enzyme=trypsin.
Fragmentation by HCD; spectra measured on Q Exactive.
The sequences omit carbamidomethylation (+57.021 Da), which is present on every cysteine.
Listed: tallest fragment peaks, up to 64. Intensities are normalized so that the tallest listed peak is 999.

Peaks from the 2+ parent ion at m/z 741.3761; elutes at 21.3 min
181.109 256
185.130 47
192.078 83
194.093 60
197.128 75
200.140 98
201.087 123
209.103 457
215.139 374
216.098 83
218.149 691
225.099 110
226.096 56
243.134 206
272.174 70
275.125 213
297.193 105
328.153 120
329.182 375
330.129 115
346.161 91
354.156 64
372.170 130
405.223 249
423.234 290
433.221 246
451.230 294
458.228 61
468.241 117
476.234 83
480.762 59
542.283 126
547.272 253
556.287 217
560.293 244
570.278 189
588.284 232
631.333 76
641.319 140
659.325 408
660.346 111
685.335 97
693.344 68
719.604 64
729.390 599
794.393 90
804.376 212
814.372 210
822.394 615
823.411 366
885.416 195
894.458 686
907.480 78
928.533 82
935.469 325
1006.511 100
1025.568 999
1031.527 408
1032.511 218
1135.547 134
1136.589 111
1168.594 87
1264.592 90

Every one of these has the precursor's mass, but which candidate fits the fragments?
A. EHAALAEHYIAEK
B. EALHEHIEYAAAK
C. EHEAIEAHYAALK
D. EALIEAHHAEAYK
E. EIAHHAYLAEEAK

The answer is EIAHHAYLAEEAK, option E. Matched b and y ions: 1 for A, 6 for B, 0 for C, 3 for D and 17 for E.

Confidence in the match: confident
Peak assignments: 218.15 y2, 476.23 y4, 547.27 y5, 660.35 y6, 823.41 y7, 894.46 y8, 1031.53 y9, 243.13 b2, 451.23 b4, 588.28 b5, 659.33 b6, 822.39 b7, 935.47 b8, 468.24 b8(2+), 1006.51 b9, 1135.55 b10, 1264.59 b11, 200.14 y2-H2O, 329.18 y3-H2O, 458.23 y4-H2O, 433.22 b4-H2O, 570.28 b5-H2O, 641.32 b6-H2O, 804.38 b7-H2O, 215.14 a2, 423.23 a4, 560.29 a5, 631.33 a6, 794.39 a7, 907.48 a8, 181.11 int(AH-CO), 185.13 int(IA), 201.09 int(AE), 209.10 int(AH), 275.13 int(HH), 330.13 int(AEE), 346.16 int(AHH)